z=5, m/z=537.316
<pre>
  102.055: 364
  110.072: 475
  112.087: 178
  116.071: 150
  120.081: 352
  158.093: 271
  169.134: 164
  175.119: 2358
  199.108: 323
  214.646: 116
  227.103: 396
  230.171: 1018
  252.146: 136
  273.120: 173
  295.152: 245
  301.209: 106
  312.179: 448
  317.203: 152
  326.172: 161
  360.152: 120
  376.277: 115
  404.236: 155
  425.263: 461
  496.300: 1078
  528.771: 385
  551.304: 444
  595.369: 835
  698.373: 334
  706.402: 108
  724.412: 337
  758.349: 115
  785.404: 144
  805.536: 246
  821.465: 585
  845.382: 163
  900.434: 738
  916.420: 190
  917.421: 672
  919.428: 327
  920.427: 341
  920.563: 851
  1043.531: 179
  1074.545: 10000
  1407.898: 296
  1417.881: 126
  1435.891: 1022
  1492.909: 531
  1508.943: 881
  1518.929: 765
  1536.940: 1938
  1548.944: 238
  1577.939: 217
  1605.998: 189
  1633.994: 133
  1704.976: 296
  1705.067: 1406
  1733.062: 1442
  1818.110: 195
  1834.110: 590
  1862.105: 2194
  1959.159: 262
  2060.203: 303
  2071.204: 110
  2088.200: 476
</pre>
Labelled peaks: {"175.119": "y1", "312.179": "y2", "425.263": "y3", "496.300": "y4", "595.369": "y5", "724.412": "y6", "821.465": "y7", "301.209": "b1", "805.536": "b3", "920.563": "b4", "1435.891": "b7", "1536.940": "b8", "1633.994": "b9", "1733.062": "b10", "1862.105": "b11", "1959.159": "b12", "2088.200": "b13", "158.093": "y1-NH3", "295.152": "y2-NH3", "706.402": "y6-H2O", "1417.881": "b7-H2O", "1518.929": "b8-H2O", "1407.898": "a7", "1508.943": "a8", "1605.998": "a9", "1705.067": "a10", "1834.110": "a11", "2060.203": "a13", "199.108": "internal TP", "227.103": "internal EP", "326.172": "internal PVE", "102.055": "Imm-E", "110.072": "Imm-H", "112.087": "Imm-R-NH3", "120.081": "Imm-F", "230.171": "tag ion"}
Call: [TMT6plex]-AFK[TMT6plex]DTGK[TMT6plex]TPVEPEVAIHR
Est. probability: 99%
Other candidates: none
Modified residues: a TMT 6/10/11-plex tag on the N-terminus, a TMT 6/10/11-plex tag on K3 and a TMT 6/10/11-plex tag on K7
Monoisotopic mass: 2681.5473 Da
Matched intensity: 58%
Bond coverage: 14 of 17
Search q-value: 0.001
Source protein: Small ribosomal subunit protein uS10 (RPS20, P60866)
Residues: 2-19
Species: Homo sapiens
Observed mass: 2681.544 Da
Stretches of unproven order: F2-K3, T5-K7

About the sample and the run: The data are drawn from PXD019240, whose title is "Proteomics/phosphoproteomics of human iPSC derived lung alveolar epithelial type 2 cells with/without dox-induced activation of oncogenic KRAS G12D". The sample was taken from Homo sapiens. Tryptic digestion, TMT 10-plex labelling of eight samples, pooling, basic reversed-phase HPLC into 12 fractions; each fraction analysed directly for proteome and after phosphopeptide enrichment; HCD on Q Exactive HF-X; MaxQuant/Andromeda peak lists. Recorded for this sample: strain: iPSC line with NKX2-1 GFP and SFTPC tdTomato reporters; material: iPSC-derived alveolar epithelial type 2 cells; genotype: doxycycline-inducible KRAS G12D in AAVS1; extract: whole proteome; tmt mix: doxycycline vs vehicle. Peptides were generated by digestion with trypsin. For these measurements the instrument was Q Exactive HF-X. Processing: isotope clusters collapsed and converted to charge 1; other peaks left as measured.